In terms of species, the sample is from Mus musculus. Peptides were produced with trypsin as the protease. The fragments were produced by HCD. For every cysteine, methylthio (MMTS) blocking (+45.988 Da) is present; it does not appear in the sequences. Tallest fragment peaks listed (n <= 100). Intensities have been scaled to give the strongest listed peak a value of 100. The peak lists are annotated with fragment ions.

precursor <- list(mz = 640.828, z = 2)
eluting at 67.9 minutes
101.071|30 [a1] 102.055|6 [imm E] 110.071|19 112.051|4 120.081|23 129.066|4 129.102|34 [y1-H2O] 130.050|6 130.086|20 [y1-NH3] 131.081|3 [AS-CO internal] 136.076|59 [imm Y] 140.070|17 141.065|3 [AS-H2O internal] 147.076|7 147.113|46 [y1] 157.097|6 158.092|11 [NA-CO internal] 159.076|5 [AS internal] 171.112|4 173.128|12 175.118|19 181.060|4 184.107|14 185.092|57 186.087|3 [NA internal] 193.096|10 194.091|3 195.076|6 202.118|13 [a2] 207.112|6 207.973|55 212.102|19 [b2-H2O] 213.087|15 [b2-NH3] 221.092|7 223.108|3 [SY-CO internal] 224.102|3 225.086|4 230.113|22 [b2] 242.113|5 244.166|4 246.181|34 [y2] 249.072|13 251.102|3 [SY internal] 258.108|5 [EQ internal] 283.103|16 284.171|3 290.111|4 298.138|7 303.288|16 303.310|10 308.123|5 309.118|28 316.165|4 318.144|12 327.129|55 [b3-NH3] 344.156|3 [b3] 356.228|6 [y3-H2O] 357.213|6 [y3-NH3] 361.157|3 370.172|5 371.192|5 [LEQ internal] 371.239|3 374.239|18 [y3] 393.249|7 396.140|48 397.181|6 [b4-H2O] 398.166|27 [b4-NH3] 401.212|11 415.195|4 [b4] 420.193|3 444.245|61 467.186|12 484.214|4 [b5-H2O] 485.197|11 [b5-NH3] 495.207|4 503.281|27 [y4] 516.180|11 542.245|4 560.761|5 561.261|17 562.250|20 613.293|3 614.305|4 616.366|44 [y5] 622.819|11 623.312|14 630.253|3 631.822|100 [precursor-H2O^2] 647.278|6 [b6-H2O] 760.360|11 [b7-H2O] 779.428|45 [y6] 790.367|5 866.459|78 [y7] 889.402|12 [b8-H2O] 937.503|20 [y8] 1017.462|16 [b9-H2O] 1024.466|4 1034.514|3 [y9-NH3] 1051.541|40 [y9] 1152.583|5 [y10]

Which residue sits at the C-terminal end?
Lysine [K].

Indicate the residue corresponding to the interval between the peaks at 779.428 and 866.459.
Gap of 87.031 observed, consistent with residue mass 87.032 for serine (S).

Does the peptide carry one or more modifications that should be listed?
No, there is none to report.

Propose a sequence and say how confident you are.
QTNASYLEQVK
Assignment confidence: high
Lower-ranked matches: none found